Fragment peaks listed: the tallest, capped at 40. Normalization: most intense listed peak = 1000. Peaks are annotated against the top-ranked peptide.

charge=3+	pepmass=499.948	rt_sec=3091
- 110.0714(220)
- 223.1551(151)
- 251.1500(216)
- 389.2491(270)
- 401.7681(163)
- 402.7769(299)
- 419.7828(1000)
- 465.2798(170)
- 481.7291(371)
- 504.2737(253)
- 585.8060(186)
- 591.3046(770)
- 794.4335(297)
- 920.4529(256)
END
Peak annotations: y3 +LTR = 389.2491, y4 +D = 504.2737, y5 +S = 591.3046, y8 +TDL = 920.4529, y10++ +HI = 585.8060, b4 = 465.2798, b7 +ITD = 794.4335, int. LH-CO = 223.1551, int. LH = 251.1500, imm(H) = 110.0714
Leading candidate: ITLHITDLSDLTR - 99%
PTMs: none | Chemical formula: C65H112N18O22 | Cleavages seen: 7 of 12 | From protein: Zinc finger protein ZPR1 (zpr1.L, B1H1S5) | Location: 301-313 | Protein's organism: Xenopus laevis | Measured neutral mass: 1496.822 Da

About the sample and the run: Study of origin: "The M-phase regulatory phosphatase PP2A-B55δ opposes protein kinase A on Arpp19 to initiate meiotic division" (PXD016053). The sample was sourced from Xenopus laevis. Proteins were subjected to digestion with trypsin. Recorded on Q Exactive Plus.